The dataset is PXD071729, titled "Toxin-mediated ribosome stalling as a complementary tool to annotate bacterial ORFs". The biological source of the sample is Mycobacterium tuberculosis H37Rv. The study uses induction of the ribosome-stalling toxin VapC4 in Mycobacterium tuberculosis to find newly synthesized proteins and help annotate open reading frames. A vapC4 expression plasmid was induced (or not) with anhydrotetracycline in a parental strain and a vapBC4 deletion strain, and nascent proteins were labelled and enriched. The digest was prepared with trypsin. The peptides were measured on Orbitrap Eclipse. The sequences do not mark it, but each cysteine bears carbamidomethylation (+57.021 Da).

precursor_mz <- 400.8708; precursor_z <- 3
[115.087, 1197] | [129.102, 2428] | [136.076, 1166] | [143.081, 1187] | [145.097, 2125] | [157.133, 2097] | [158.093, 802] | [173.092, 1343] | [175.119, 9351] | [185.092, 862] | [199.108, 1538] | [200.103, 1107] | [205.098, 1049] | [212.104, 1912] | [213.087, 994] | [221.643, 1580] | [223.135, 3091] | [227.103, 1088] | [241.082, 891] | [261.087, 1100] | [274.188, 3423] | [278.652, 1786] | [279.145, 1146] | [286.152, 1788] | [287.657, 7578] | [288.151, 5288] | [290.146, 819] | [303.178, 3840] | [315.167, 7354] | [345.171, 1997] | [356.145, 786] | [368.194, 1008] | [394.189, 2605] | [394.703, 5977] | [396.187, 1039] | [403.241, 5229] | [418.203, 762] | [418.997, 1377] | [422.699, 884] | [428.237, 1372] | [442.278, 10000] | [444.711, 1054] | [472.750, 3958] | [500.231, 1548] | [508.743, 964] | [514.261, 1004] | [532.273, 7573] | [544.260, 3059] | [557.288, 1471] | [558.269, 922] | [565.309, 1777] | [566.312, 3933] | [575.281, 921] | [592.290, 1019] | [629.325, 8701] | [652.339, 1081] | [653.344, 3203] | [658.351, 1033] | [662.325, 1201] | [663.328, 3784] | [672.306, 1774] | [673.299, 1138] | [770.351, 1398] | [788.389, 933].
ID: LAQTPDERDR [0.99]
Precursor error: +0.9 ppm | Matched intensity: 23% | Source protein: Peptidase M20 domain-containing protein 2 (amiB1, L7N690) | Protein positions: 374-383 | Protein's organism: Mycobacterium tuberculosis | Observed mass: 1199.591 Da
Fragment assignments:
157.133  a2
158.093  y1-NH3
175.119  y1
279.145  y4-H2O(2+)
288.151  y4(2+)
290.146  y2
394.189  y6(2+)
428.237  y3-H2O
444.711  y7(2+)
500.231  y8-NH3(2+)
508.743  y8(2+)
544.260  y9(2+)
558.269  y4-NH3
672.306  y5-H2O
673.299  y5-NH3
770.351  y6-NH3